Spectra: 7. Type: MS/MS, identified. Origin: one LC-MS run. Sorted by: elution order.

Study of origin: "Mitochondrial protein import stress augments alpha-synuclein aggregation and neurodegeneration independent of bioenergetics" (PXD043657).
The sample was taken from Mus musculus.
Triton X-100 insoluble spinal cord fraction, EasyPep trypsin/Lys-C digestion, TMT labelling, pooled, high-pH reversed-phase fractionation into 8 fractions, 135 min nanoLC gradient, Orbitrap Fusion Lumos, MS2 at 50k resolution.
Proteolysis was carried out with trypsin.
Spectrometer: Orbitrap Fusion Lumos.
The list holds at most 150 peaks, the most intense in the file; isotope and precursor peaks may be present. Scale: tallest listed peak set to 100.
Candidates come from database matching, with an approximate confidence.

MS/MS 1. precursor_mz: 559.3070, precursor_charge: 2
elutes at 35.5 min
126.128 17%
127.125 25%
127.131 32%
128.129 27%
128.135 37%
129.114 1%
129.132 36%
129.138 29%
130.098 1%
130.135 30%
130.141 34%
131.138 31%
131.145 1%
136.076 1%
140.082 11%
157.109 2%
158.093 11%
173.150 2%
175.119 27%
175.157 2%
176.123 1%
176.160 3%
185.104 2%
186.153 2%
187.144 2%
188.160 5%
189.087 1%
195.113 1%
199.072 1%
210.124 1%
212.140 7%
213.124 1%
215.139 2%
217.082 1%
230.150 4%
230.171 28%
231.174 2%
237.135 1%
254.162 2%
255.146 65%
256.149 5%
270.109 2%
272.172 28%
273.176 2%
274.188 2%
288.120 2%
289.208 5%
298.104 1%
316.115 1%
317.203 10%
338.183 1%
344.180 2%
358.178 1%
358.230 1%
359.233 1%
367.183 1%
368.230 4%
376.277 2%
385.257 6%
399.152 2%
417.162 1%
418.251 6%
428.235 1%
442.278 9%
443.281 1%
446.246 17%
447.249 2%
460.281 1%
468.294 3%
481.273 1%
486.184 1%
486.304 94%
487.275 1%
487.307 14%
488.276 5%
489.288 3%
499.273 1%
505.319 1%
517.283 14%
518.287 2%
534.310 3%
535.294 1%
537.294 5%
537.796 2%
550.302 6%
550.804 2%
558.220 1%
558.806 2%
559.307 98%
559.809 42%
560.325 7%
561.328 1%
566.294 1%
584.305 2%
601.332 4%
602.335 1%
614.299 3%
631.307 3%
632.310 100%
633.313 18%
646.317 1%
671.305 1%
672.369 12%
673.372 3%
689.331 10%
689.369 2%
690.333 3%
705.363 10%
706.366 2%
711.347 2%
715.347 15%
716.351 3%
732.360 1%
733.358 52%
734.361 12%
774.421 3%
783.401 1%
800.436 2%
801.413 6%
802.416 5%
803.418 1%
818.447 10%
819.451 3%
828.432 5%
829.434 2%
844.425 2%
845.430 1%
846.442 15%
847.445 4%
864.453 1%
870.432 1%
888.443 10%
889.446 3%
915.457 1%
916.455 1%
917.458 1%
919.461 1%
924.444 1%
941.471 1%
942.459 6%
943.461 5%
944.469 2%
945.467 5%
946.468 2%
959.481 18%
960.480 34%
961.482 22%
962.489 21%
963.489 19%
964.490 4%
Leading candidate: [+229.1629]-SEADTLPR (99%)
Fragment annotation: 175.119 [y1]; 272.172 [y2]; 385.257 [y3]; 486.304 [y4]; 601.332 [y5]; 672.369 [y6]; 801.413 [y7]; 317.203 [b1]; 446.246 [b2]; 517.283 [b3]; 632.310 [b4]; 733.358 [b5]; 846.442 [b6]; 157.109 [y1-H2O]; 158.093 [y1-NH3]; 254.162 [y2-H2O]; 255.146 [y2-NH3]; 368.230 [y3-NH3]; 468.294 [y4-H2O]; 584.305 [y5-NH3]; 783.401 [y7-H2O]; 428.235 [b2-H2O]; 499.273 [b3-H2O]; 614.299 [b4-H2O]; 715.347 [b5-H2O]; 828.432 [b6-H2O]; 289.208 [a1]; 418.251 [a2]; 489.288 [a3]; 705.363 [a5]; 818.447 [a6]; 550.302 [prec-H2O++]; 559.307 [prec++]; 187.144 [internal-TL-CO]; 189.087 [internal-DT-CO]; 199.072 [internal-DT-H2O]; 215.139 [internal-TL]; 217.082 [internal-DT]; 270.109 [internal-ADT-H2O]; 288.120 [internal-ADT]; 298.104 [internal-EAD-H2O]; 316.115 [internal-EAD]; 417.162 [internal-EADT]; 129.114 [R immonium]; 230.171 [tag ion]; 126.128 [tag reporter]; 127.125 [tag reporter]; 127.131 [tag reporter]; 128.129 [tag reporter]; 128.135 [tag reporter]; 129.132 [tag reporter]; 129.138 [tag reporter]; 130.135 [tag reporter]; 130.141 [tag reporter]; 131.138 [tag reporter]; 131.145 [tag reporter]; 176.123 [y1 M+1]; 231.174 [tag ion M+1]; 256.149 [y2-NH3 M+1]; 273.176 [y2 M+1]; 447.249 [b2 M+1]; 487.307 [y4 M+1]; 518.287 [b3 M+1]; 550.804 [prec-H2O++ M+1]; 559.809 [prec++ M+1]; 602.335 [y5 M+1]; 633.313 [b4 M+1]; 673.372 [y6 M+1]; 706.366 [a5 M+1]; 716.351 [b5-H2O M+1]; 734.361 [b5 M+1]; 802.416 [y7 M+1]; 803.418 [y7 M+2]; 819.451 [a6 M+1]; 829.434 [b6-H2O M+1]; 847.445 [b6 M+1]

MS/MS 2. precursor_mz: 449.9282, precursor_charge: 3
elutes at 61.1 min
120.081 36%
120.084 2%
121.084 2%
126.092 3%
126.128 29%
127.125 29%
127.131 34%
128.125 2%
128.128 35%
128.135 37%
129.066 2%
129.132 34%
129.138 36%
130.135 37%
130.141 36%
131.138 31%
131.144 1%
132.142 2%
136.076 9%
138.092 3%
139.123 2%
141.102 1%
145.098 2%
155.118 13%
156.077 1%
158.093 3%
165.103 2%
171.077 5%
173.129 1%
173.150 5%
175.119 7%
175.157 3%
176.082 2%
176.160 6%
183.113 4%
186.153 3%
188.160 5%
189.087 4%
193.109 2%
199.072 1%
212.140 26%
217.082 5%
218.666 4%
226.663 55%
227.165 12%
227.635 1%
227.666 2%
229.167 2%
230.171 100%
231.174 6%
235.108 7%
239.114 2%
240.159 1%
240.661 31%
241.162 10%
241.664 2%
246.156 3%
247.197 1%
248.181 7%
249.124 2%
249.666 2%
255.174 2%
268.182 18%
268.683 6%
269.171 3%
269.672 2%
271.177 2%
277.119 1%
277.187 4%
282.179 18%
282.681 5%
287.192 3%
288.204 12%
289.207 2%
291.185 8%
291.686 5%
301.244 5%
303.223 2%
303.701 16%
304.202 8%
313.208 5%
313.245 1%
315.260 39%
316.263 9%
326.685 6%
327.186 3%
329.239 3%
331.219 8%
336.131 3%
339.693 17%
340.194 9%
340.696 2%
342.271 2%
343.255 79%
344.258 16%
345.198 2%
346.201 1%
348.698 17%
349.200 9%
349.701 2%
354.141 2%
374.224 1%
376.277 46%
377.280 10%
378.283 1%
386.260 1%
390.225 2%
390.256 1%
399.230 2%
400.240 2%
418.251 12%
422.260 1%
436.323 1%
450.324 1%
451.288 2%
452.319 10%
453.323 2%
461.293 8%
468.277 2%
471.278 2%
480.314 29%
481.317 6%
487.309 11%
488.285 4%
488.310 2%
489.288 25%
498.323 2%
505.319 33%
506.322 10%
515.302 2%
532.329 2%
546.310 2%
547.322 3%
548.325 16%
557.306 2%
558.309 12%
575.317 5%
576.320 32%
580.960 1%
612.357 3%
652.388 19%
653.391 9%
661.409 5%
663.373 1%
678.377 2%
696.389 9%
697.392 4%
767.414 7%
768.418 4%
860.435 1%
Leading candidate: [+229.1629]-IHTDFEK[+229.1629] (99%)
Fragment annotation: 376.277 [y1]; 505.319 [y2]; 652.388 [y3]; 767.414 [y4]; 343.255 [b1]; 480.314 [b2]; 240.661 [b2++]; 291.185 [b3++]; 696.389 [b4]; 348.698 [b4++]; 487.309 [y2-H2O]; 282.179 [b3-H2O++]; 678.377 [b4-H2O]; 339.693 [b4-H2O++]; 315.260 [a1]; 452.319 [a2]; 189.087 [internal-TD-CO]; 199.072 [internal-TD-H2O]; 217.082 [internal-TD]; 239.114 [internal-HT]; 249.124 [internal-FE-CO]; 277.119 [internal-FE]; 336.131 [internal-HTD-H2O]; 354.141 [internal-HTD]; 120.081 [F immonium]; 230.171 [tag ion]; 126.128 [tag reporter]; 127.125 [tag reporter]; 127.131 [tag reporter]; 128.125 [tag reporter]; 128.128 [tag reporter]; 128.135 [tag reporter]; 129.132 [tag reporter]; 129.138 [tag reporter]; 130.135 [tag reporter]; 130.141 [tag reporter]; 131.138 [tag reporter]; 131.144 [tag reporter]; 121.084 [F immonium M+1]; 132.142 [tag reporter M+1]; 231.174 [tag ion M+1]; 241.162 [b2++ M+1]; 241.664 [b2++ M+2]; 282.681 [b3-H2O++ M+1]; 291.686 [b3++ M+1]; 316.263 [a1 M+1]; 340.194 [b4-H2O++ M+1]; 340.696 [b4-H2O++ M+2]; 344.258 [b1 M+1]; 349.200 [b4++ M+1]; 349.701 [b4++ M+2]; 377.280 [y1 M+1]; 378.283 [y1 M+2]; 453.323 [a2 M+1]; 481.317 [b2 M+1]; 488.310 [y2-H2O M+1]; 506.322 [y2 M+1]; 653.391 [y3 M+1]; 697.392 [b4 M+1]; 768.418 [y4 M+1]

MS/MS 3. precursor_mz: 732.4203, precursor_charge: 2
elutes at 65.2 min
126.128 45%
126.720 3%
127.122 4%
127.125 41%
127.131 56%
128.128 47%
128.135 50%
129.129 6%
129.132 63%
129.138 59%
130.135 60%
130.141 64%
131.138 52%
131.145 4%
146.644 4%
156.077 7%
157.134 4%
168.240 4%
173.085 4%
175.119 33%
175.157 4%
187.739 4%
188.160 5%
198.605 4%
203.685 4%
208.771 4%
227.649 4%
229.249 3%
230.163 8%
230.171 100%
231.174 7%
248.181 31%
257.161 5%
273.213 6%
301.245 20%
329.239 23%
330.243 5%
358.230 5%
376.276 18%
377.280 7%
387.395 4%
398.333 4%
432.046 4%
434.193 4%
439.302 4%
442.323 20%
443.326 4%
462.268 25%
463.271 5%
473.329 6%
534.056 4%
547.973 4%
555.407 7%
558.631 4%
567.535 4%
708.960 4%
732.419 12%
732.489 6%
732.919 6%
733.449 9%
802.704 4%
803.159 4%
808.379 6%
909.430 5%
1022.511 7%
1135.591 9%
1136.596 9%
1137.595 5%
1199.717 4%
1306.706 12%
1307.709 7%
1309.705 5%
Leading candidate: [+229.1629]-VIITGSSDSTVR (99%)
Fragment annotation: 175.119 [y1]; 462.268 [y4]; 808.379 [y8]; 909.430 [y9]; 1022.511 [y10]; 1135.591 [y11]; 329.239 [b1]; 442.323 [b2]; 555.407 [b3]; 257.161 [y2-NH3]; 301.245 [a1]; 732.419 [prec++]; 230.171 [tag ion]; 126.128 [tag reporter]; 127.122 [tag reporter]; 127.125 [tag reporter]; 127.131 [tag reporter]; 128.128 [tag reporter]; 128.135 [tag reporter]; 129.129 [tag reporter]; 129.132 [tag reporter]; 129.138 [tag reporter]; 130.135 [tag reporter]; 130.141 [tag reporter]; 131.138 [tag reporter]; 131.145 [tag reporter]; 231.174 [tag ion M+1]; 330.243 [b1 M+1]; 443.326 [b2 M+1]; 463.271 [y4 M+1]; 732.919 [prec++ M+1]; 1136.596 [y11 M+1]; 1137.595 [y11 M+2]

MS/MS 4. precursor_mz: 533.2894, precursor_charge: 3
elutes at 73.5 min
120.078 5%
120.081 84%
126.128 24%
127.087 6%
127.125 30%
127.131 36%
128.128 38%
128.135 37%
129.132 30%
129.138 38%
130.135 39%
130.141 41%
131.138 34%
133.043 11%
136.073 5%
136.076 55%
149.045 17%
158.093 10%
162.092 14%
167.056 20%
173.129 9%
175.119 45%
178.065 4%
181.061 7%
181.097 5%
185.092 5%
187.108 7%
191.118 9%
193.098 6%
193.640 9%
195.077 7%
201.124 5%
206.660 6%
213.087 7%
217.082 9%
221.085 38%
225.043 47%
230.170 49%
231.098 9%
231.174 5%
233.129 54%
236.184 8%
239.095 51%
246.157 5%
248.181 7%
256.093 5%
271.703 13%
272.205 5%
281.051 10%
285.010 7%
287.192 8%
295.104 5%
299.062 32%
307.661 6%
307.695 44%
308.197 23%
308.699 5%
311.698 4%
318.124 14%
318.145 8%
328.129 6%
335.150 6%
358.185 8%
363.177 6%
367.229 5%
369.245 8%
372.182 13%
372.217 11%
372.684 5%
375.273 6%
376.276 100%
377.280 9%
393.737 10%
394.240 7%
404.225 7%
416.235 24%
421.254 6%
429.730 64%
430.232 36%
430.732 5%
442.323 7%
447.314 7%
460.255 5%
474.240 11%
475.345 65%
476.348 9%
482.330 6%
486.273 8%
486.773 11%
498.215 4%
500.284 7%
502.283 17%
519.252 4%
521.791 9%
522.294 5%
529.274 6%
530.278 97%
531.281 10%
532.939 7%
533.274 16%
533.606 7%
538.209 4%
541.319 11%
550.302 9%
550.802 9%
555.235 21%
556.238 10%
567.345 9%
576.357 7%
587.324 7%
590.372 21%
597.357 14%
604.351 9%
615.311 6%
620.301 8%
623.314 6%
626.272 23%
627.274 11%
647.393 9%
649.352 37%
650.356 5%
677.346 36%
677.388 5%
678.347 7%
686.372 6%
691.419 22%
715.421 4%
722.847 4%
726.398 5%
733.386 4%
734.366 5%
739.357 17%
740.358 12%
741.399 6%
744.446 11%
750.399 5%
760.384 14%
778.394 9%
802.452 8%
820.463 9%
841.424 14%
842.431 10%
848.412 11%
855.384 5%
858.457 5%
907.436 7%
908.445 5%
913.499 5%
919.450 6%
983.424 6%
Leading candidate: [+229.1629]-GENFTETDVK[+229.1629] (99%)
Fragment annotation: 376.276 [y1]; 475.345 [y2]; 590.372 [y3]; 691.419 [y4]; 820.463 [y5]; 287.192 [b1]; 416.235 [b2]; 530.278 [b3]; 677.346 [b4]; 778.394 [b5]; 907.436 [b6]; 802.452 [y5-H2O]; 760.384 [b5-H2O]; 502.283 [a3]; 649.352 [a4]; 750.399 [a5]; 120.081 [F immonium]; 230.170 [tag ion]; 126.128 [tag reporter]; 127.125 [tag reporter]; 127.131 [tag reporter]; 128.128 [tag reporter]; 128.135 [tag reporter]; 129.132 [tag reporter]; 129.138 [tag reporter]; 130.135 [tag reporter]; 130.141 [tag reporter]; 131.138 [tag reporter]; 231.174 [tag ion M+1]; 377.280 [y1 M+1]; 476.348 [y2 M+1]; 531.281 [b3 M+1]; 650.356 [a4 M+1]; 678.347 [b4 M+1]; 908.445 [b6 M+1]
Likely also present: [+229.1629]-RLDEDLAGYC[+57.0215]R, 3+, precursor 532.94. Ions: 175.119 [y1]; 335.150 [y2]; 498.215 [y3]; 555.235 [y4]; 626.272 [y5]; 739.357 [y6]; 858.457 [b5]; 983.424 [y8]

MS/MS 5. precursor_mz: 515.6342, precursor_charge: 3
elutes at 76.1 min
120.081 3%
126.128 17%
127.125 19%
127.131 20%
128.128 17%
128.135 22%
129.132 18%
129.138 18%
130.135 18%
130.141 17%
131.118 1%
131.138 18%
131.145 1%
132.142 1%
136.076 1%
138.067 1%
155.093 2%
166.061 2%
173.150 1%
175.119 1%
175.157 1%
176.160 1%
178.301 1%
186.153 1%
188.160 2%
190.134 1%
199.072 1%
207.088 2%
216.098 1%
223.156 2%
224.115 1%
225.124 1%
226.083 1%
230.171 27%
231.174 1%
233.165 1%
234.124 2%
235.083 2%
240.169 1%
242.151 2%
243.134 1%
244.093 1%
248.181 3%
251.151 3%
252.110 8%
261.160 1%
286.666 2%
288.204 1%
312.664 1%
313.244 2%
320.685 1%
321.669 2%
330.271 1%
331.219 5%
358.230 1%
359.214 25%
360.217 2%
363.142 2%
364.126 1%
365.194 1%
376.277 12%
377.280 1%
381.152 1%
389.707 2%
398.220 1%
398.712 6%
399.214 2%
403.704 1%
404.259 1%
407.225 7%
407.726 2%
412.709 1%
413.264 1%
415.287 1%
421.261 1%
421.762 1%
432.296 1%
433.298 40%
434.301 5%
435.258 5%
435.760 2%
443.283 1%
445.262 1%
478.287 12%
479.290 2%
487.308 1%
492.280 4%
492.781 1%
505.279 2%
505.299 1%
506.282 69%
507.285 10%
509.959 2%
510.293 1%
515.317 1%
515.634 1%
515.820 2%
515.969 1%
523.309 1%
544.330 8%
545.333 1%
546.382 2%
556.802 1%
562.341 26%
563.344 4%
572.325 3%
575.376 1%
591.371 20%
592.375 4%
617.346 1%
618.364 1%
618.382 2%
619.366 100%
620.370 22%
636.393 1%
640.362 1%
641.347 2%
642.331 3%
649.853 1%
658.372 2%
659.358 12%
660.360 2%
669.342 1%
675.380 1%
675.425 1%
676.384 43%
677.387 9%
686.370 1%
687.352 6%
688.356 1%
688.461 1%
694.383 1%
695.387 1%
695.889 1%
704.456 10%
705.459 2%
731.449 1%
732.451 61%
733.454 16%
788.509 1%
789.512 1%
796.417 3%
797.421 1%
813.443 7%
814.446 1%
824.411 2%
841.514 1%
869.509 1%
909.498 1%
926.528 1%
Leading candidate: [+229.1629]-EFLLHNEGK[+229.1629] (99%)
Fragment annotation: 376.277 [y1]; 433.298 [y2]; 562.341 [y3]; 676.384 [y4]; 813.443 [y5]; 407.225 [y5++]; 926.528 [y6]; 359.214 [b1]; 506.282 [b2]; 619.366 [b3]; 732.451 [b4]; 869.509 [b5]; 435.258 [b5++]; 492.280 [b6++]; 556.802 [b7++]; 415.287 [y2-H2O]; 544.330 [y3-H2O]; 658.372 [y4-H2O]; 659.358 [y4-NH3]; 796.417 [y5-NH3]; 398.220 [y5-H2O++]; 398.712 [y5-NH3++]; 909.498 [y6-NH3]; 331.219 [a1]; 478.287 [a2]; 591.371 [a3]; 704.456 [a4]; 841.514 [a5]; 509.959 [prec-NH3+++]; 515.634 [prec+++]; 216.098 [internal-NE-CO]; 223.156 [internal-LH-CO]; 224.115 [internal-HN-CO]; 226.083 [internal-NE-H2O]; 233.165 [internal-FL-CO]; 244.093 [internal-NE]; 251.151 [internal-LH]; 252.110 [internal-HN]; 261.160 [internal-FL]; 363.142 [internal-HNE-H2O]; 365.194 [internal-LHN]; 381.152 [internal-HNE]; 120.081 [F immonium]; 230.171 [tag ion]; 126.128 [tag reporter]; 127.125 [tag reporter]; 127.131 [tag reporter]; 128.128 [tag reporter]; 128.135 [tag reporter]; 129.132 [tag reporter]; 129.138 [tag reporter]; 130.135 [tag reporter]; 130.141 [tag reporter]; 131.138 [tag reporter]; 131.145 [tag reporter]; 132.142 [tag reporter M+1]; 231.174 [tag ion M+1]; 360.217 [b1 M+1]; 377.280 [y1 M+1]; 399.214 [y5-NH3++ M+1]; 407.726 [y5++ M+1]; 434.301 [y2 M+1]; 435.760 [b5++ M+1]; 479.290 [a2 M+1]; 492.781 [b6++ M+1]; 507.285 [b2 M+1]; 510.293 [prec-NH3+++ M+1]; 515.969 [prec+++ M+1]; 545.333 [y3-H2O M+1]; 563.344 [y3 M+1]; 592.375 [a3 M+1]; 620.370 [b3 M+1]; 660.360 [y4-NH3 M+1]; 677.387 [y4 M+1]; 705.459 [a4 M+1]; 733.454 [b4 M+1]; 797.421 [y5-NH3 M+1]; 814.446 [y5 M+1]

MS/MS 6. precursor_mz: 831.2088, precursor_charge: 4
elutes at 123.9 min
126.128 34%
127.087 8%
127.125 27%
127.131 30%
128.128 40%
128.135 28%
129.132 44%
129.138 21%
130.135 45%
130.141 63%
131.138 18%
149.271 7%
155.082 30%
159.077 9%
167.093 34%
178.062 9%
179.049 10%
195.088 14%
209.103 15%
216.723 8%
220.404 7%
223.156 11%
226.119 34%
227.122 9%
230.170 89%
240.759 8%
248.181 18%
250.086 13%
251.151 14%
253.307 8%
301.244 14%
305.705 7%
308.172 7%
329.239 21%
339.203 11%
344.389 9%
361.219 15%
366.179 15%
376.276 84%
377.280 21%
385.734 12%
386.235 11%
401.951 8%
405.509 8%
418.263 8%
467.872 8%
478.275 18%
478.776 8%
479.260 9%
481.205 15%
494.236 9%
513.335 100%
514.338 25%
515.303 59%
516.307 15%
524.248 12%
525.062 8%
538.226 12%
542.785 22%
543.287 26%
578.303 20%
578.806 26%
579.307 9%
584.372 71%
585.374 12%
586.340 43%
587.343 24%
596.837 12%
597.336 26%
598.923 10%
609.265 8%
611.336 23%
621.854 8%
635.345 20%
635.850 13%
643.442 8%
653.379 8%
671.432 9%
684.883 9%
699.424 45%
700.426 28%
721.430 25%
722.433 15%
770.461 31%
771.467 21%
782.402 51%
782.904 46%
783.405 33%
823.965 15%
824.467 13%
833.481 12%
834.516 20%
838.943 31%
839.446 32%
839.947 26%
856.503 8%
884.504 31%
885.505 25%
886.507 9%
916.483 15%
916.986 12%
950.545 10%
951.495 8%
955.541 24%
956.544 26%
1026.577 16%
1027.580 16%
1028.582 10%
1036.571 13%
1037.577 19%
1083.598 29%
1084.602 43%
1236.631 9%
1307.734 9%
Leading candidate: [+229.1629]-VADALANAAGHLDDLPGALSALSDLHAHK[+229.1629] (99%)
Fragment annotation: 376.276 [y1]; 513.335 [y2]; 584.372 [y3]; 721.430 [y4]; 361.219 [y4++]; 834.516 [y5]; 1036.571 [y7]; 1307.734 [y10]; 329.239 [b1]; 515.303 [b3]; 586.340 [b4]; 699.424 [b5]; 770.461 [b6]; 884.504 [b7]; 955.541 [b8]; 1026.577 [b9]; 1083.598 [b10]; 782.402 [b14++]; 838.943 [b15++]; 951.495 [b18++]; 301.244 [a1]; 671.432 [a5]; 856.503 [a7]; 127.087 [internal-PG-CO]; 155.082 [internal-PG]; 159.077 [internal-SA]; 167.093 [internal-GH-CO]; 195.088 [internal-GH]; 209.103 [internal-HA]; 223.156 [internal-HL-CO]; 226.119 [internal-PGA]; 251.151 [internal-HL]; 308.172 [internal-GHL]; 339.203 [internal-LPGA]; 366.179 [internal-HLD]; 481.205 [internal-HLDD]; 230.170 [tag ion]; 126.128 [tag reporter]; 127.125 [tag reporter]; 127.131 [tag reporter]; 128.128 [tag reporter]; 128.135 [tag reporter]; 129.132 [tag reporter]; 129.138 [tag reporter]; 130.135 [tag reporter]; 130.141 [tag reporter]; 131.138 [tag reporter]; 227.122 [internal-PGA M+1]; 377.280 [y1 M+1]; 514.338 [y2 M+1]; 516.307 [b3 M+1]; 585.374 [y3 M+1]; 587.343 [b4 M+1]; 700.426 [b5 M+1]; 722.433 [y4 M+1]; 771.467 [b6 M+1]; 782.904 [b14++ M+1]; 783.405 [b14++ M+2]; 839.446 [b15++ M+1]; 839.947 [b15++ M+2]; 885.505 [b7 M+1]; 886.507 [b7 M+2]; 956.544 [b8 M+1]; 1027.580 [b9 M+1]; 1028.582 [b9 M+2]

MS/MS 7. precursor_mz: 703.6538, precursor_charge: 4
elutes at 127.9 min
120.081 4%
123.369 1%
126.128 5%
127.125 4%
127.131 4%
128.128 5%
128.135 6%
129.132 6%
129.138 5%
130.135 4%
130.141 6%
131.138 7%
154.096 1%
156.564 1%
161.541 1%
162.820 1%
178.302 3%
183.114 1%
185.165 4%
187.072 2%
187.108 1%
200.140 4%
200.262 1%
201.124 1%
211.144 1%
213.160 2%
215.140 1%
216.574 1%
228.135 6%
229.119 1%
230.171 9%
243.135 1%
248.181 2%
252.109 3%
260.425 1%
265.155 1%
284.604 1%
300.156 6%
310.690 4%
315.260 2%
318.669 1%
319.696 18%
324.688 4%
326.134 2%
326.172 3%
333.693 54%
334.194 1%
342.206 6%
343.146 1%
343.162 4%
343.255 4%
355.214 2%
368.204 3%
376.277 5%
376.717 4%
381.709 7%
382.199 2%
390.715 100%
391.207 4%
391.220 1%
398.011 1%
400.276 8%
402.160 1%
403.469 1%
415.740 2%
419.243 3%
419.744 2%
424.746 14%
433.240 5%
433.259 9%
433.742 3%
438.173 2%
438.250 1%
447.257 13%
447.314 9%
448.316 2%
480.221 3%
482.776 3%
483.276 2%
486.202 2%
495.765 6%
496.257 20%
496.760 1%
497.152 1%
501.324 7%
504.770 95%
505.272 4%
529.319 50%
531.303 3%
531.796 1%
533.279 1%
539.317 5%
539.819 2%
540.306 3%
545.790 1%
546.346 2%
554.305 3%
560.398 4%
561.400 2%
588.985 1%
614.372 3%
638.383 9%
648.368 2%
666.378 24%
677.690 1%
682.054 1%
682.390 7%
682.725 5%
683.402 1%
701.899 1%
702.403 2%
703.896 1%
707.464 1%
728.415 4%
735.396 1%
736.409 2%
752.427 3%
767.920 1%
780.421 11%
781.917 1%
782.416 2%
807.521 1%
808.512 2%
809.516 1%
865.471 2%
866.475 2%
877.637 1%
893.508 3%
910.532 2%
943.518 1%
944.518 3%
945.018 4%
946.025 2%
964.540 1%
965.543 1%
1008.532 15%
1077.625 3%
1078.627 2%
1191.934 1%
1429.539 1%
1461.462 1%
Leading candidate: [+229.1629]-IGVDNHVLPLDC[+57.0215]VTLQTFLAK[+229.1629] (90%)
Fragment annotation: 376.277 [y1]; 447.314 [y2]; 560.398 [y3]; 707.464 [y4]; 808.512 [y5]; 343.255 [b1]; 400.276 [b2]; 614.372 [b4]; 728.415 [b5]; 865.471 [b6]; 433.240 [b6++]; 964.540 [b7]; 482.776 [b7++]; 1077.625 [b8]; 539.317 [b8++]; 701.899 [b11++]; 781.917 [b12++]; 315.260 [a1]; 120.081 [F immonium]; 230.171 [tag ion]; 126.128 [tag reporter]; 127.125 [tag reporter]; 127.131 [tag reporter]; 128.128 [tag reporter]; 128.135 [tag reporter]; 129.132 [tag reporter]; 129.138 [tag reporter]; 130.135 [tag reporter]; 130.141 [tag reporter]; 131.138 [tag reporter]; 433.742 [b6++ M+1]; 448.316 [y2 M+1]; 483.276 [b7++ M+1]; 539.819 [b8++ M+1]; 561.400 [y3 M+1]; 702.403 [b11++ M+1]; 782.416 [b12++ M+1]; 809.516 [y5 M+1]; 866.475 [b6 M+1]; 965.543 [b7 M+1]; 1078.627 [b8 M+1]